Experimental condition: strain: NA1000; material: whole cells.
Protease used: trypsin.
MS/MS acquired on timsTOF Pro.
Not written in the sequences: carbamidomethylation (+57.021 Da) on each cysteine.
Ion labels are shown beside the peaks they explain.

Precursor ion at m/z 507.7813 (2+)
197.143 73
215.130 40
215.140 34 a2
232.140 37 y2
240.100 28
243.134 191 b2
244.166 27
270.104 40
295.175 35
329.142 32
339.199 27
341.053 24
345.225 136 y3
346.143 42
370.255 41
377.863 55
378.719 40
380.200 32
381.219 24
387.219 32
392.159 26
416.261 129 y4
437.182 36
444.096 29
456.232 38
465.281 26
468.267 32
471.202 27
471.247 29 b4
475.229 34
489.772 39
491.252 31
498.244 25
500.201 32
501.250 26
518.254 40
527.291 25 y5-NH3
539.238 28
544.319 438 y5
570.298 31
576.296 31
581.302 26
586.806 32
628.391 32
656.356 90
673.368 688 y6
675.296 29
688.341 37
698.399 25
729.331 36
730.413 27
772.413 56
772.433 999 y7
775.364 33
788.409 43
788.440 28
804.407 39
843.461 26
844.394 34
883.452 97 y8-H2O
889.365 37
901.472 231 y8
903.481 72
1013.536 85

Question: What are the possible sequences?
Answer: LEVEQALGR (almost certain, 99%)

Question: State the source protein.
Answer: Sulfur carrier protein FdhD (fdhD, A0A0H3C7T3), residues 146 to 154.